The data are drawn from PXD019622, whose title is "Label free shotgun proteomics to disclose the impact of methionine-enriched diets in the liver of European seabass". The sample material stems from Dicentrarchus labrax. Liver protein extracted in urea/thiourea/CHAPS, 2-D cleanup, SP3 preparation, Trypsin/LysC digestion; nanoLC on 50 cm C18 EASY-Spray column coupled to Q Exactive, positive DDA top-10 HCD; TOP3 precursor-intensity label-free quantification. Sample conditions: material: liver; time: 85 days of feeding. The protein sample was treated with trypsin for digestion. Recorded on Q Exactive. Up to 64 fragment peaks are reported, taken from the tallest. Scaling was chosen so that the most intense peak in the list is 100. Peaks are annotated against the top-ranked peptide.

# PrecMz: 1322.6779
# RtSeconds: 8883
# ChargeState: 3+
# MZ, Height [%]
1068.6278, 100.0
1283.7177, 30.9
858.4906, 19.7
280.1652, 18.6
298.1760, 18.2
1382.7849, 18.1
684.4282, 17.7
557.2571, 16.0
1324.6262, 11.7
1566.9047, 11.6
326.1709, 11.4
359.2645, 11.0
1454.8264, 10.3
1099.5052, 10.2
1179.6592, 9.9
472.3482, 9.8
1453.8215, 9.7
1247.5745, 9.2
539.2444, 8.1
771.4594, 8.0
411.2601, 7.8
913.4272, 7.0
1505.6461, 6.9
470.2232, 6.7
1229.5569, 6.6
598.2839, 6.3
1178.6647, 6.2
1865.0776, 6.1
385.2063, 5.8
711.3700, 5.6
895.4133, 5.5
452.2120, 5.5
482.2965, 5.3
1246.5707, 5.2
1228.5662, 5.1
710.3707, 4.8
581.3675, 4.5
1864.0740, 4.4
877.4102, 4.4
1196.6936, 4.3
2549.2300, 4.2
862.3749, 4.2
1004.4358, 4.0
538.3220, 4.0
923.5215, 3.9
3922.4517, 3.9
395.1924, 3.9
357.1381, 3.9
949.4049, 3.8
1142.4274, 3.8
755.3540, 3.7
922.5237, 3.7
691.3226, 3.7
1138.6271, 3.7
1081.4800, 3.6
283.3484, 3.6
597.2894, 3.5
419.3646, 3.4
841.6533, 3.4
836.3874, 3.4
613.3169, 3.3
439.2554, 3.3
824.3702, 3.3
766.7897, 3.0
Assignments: 280.1652 [int SPL-H2O]; 298.1760 [int SPL]; 326.1709 [int PDI]; 357.1381 [b(4)]; 359.2645 [y(3)]; 385.2063 [int SPLS]; 411.2601 [int PSIL]; 439.2554 [int PDIL]; 452.2120 [b(5)-H2O]; 470.2232 [b(5)]; 472.3482 [y(4)]; 482.2965 [int PSILA]; 538.3220 [int PDILV]; 539.2444 [b(6)-H2O]; 557.2571 [b(6)]; 581.3675 [int PSILAV]; 597.2894 [int PISSPD]; 598.2839 [int PLSEGN]; 684.4282 [y(6)]; 755.3540 [b(8)]; 771.4594 [y(7)]; 824.3702 [b(9)-H2O]; 858.4906 [y(8)]; 895.4133 [b(10)-H2O]; 913.4272 [b(10)]; 1068.6278 [y(10)]; 1099.5052 [b(11)]; 1178.6647 [y(11)-H2O]; 1179.6592 [y(11)-NH3]; 1196.6936 [y(11)]; 1228.5662 [b(12)-H2O]; 1246.5707 [b(12)]; 1283.7177 [y(12)]; 1382.7849 [y(13)]; 1453.8215 [y(14)]; 1454.8264 [y(14) iso1]; 1505.6461 [b(15)]; 1566.9047 [y(15)]; 1864.0740 [y(18)]; 1865.0776 [y(18) iso1]
Likeliest peptide: DGSPLSPTSAWFGDSPLSEGNPSILAVSQPISSPDILVK (almost certain)
Modified residues: none | Molecular formula: C177H277N43O60 | Theoretical neutral mass: 3964.9946 Da | Intensity explained: 81% | Cleavages seen: 20 of 38 | Source protein: PH domain-containing protein (fermt2, A0A8C4EDD3) | Neutral mass: 3965.012 Da | Order not shown by the fragments: D1-P4, P7-T8, S9-A10, G13-S15, P16-N21, P22-I24, P30-I31, P34-D35, L37-K39